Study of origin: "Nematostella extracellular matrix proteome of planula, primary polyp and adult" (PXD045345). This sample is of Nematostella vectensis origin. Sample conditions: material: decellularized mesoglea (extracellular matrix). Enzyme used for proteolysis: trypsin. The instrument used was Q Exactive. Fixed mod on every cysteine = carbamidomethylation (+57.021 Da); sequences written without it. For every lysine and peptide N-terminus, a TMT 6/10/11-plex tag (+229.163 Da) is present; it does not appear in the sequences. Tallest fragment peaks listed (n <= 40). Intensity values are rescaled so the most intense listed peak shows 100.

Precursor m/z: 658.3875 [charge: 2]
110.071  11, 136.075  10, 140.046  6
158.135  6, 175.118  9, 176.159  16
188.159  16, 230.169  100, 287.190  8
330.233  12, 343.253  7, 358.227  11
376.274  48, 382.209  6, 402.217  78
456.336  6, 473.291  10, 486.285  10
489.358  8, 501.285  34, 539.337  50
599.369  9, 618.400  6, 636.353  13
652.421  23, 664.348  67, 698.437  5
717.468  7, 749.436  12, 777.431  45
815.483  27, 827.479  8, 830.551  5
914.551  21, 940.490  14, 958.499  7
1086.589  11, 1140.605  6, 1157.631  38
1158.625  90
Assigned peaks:
m/z 136.075: immonium Y
m/z 230.169: cleaved tag
m/z 287.190: b1
m/z 376.274: y1
m/z 402.217: b2
m/z 473.291: a3
m/z 501.285: b3
m/z 539.337: y2
m/z 636.353: a4
m/z 652.421: y3
m/z 664.348: b4
m/z 749.436: a5
m/z 777.431: b5
m/z 815.483: y4
m/z 914.551: y5
m/z 940.490: b6
Proposed peptide: GDVYIYK (confident)
Modifications: only the fixed ones | Calculated monoisotopic mass: 1314.7589 Da | Matched intensity: 64% | Cleavages seen: 6 of 6 | Protein match: Actin-interacting protein 1 (NEMVEDRAFT_v1g164461, A7RZB4)